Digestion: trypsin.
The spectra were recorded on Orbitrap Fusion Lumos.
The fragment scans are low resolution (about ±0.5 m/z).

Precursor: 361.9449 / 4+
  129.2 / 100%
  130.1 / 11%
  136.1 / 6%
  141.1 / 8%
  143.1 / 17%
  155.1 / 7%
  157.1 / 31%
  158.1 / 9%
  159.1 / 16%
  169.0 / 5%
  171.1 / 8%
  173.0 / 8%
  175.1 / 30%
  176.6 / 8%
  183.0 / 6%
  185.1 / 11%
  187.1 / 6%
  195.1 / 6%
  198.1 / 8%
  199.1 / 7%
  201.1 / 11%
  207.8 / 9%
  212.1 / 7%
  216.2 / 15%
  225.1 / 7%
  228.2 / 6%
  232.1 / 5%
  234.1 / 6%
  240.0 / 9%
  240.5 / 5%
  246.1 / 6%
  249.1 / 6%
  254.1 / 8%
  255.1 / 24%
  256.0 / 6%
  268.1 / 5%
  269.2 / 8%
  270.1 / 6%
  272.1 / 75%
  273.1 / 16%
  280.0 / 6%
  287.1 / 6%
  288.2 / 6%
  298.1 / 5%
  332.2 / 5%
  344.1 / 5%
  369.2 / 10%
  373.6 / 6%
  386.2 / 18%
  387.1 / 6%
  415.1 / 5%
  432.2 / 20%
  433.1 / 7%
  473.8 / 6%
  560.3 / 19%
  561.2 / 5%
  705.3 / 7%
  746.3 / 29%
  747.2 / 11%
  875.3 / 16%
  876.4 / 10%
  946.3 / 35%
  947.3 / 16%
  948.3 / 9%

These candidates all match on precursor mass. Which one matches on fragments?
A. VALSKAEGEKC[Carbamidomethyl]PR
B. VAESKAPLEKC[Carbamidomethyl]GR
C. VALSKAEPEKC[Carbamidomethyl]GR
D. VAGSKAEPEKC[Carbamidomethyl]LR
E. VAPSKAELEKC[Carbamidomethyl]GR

The answer is A. A count of matched b and y ions gives 13 for A, 6 for B, 9 for C, 8 for D and 6 for E.

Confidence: 0.99
Marked peaks:
a2+ 143.1
y1-H2O+ 157.1
b2+ 171.1
y1+ 175.1
y2-H2O+ 254.1
y2-NH3+ 255.1
y2+ 272.1
y6++ 373.6
y3-NH3+ 415.1
y3+ 432.2
y3+ iso1 433.1
y8++ 473.8
y4+ 560.3
y4+ iso1 561.2
y6+ 746.3
y6+ iso1 747.2
y7+ 875.3
y7+ iso1 876.4
y8+ 946.3
y8+ iso1 947.3